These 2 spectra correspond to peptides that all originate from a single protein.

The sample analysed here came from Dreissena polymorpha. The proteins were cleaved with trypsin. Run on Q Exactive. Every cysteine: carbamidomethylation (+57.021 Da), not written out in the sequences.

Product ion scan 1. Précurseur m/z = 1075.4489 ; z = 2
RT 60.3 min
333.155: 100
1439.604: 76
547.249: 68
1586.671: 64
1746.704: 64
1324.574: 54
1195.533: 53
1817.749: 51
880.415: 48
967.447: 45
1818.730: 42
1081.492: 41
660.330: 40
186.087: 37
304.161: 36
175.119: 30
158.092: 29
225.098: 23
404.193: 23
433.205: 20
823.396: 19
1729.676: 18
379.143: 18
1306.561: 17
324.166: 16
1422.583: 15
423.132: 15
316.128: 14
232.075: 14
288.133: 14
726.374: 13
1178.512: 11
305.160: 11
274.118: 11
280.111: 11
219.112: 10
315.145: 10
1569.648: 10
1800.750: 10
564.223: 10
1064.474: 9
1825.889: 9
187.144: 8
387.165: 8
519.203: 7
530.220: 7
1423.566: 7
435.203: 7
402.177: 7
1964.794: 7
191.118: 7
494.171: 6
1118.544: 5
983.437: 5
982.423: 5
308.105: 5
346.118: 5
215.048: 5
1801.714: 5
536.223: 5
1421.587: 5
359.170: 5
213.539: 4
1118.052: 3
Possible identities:
  NAFACFDENNSGYINEER	very high
Marked peaks: y1 at 175.119, y2 at 304.161, y3 at 433.205, y4 at 547.249, y5 at 660.330, y6 at 823.396, y7 at 880.415, y8 at 967.447, y9 at 1081.492, y10 at 1195.533, y11 at 1324.574, y12 at 1439.604, y13 at 1586.671, y14 at 1746.704, y15 at 1817.749, y16 at 1964.794, b2 at 186.087, b3 at 333.155, b4 at 404.193, b5 at 564.223, y4-NH3 at 530.220, y9-NH3 at 1064.474, y10-NH3 at 1178.512, y11-H2O at 1306.561, y12-H2O at 1421.587, y12-NH3 at 1422.583, y13-NH3 at 1569.648, y14-NH3 at 1729.676, b3-H2O at 315.145, b3-NH3 at 316.128, b4-NH3 at 387.165, a2 at 158.092, a3 at 305.160, int AF-CO at 191.118, int AF at 219.112, int AC at 232.075, int CF-CO at 280.111, int CF at 308.105, int FAC at 379.143, int CFD at 423.132, int ACFD at 494.171

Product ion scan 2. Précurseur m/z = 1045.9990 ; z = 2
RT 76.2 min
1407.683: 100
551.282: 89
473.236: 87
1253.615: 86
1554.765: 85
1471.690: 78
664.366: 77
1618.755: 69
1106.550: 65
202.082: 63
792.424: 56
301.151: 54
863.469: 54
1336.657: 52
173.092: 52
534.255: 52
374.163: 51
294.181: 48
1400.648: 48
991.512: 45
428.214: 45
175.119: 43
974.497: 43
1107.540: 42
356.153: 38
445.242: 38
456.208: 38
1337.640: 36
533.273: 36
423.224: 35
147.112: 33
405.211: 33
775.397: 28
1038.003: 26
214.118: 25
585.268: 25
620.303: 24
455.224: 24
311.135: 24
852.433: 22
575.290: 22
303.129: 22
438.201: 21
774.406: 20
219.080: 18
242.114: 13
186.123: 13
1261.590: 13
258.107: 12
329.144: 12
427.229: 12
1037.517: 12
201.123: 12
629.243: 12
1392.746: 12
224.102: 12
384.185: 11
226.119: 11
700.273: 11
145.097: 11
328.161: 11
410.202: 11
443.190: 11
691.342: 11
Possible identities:
  ATSNVFAM(+15.99)FDQAQIQEFK	very high
Marked peaks: y1 at 147.112, y2 at 294.181, y3 at 423.224, y4 at 551.282, y5 at 664.366, y6 at 792.424, y7 at 863.469, y8 at 991.512, y9 at 1106.550, y10 at 1253.615, y11 at 1400.648, y12 at 1471.690, y13 at 1618.755, b2 at 173.092, b4 at 374.163, b5 at 473.236, b6 at 620.303, b7 at 691.342, y3-H2O at 405.211, y4-H2O at 533.273, y4-NH3 at 534.255, y6-H2O at 774.406, y6-NH3 at 775.397, y8-NH3 at 974.497, y11-CH4SO at 1336.657, y12-CH4SO at 1407.683, y13-CH4SO at 1554.765, b3-H2O at 242.114, b4-H2O at 356.153, b5-H2O at 455.224, b5-NH3 at 456.208, a2 at 145.097, a5 at 445.242, int NV-CO at 186.123, int SN at 202.082, int NV at 214.118, int AM(+15.99) at 219.080, int QE at 258.107, int SNV at 301.151, int TSN at 303.129, int QAQ at 328.161, int DQAQ at 443.190

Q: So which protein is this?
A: EF-hand domain-containing protein (DPMN_084397, A0A9D3YE82).

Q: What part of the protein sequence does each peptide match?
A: ATSNVFAMFDQAQIQEFK (19-36), NAFACFDENNSGYINEER (106-123).

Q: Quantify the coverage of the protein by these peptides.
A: 21% coverage, from 36 of 172 residues.